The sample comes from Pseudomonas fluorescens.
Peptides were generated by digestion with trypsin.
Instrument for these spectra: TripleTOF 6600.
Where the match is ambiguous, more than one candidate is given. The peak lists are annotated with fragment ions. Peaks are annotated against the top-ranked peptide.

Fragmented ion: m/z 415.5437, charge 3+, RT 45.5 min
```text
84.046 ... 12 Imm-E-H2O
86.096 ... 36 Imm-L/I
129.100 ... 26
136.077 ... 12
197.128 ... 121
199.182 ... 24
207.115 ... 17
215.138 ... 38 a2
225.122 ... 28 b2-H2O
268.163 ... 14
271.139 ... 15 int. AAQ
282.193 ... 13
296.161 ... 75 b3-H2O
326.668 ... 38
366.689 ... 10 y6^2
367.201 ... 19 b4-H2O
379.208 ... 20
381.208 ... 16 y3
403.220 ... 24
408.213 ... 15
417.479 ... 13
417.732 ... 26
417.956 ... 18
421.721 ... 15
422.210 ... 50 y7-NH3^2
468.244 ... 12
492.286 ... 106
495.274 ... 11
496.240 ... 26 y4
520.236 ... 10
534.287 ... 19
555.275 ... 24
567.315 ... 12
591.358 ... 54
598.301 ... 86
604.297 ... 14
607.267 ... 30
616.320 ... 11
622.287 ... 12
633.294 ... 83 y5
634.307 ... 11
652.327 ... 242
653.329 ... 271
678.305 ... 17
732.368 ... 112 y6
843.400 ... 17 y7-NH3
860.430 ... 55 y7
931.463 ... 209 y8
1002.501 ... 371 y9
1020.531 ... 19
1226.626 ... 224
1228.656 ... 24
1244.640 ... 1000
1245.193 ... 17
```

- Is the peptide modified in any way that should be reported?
  The answer is no.

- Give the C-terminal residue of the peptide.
  That is lysine (K).

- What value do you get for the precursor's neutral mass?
  Neutral mass = 3 × (m/z − 1.00728) = 1243.609 Da.

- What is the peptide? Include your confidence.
  ELAAQVHDSFK (0.90)
Likely co-fragmented peptide: LHQIVPSYGTK, 3+, precursor 414.90. Ions: 379.208 b3; 468.244 y4; 555.275 y5; 591.358 b5; 652.327 y6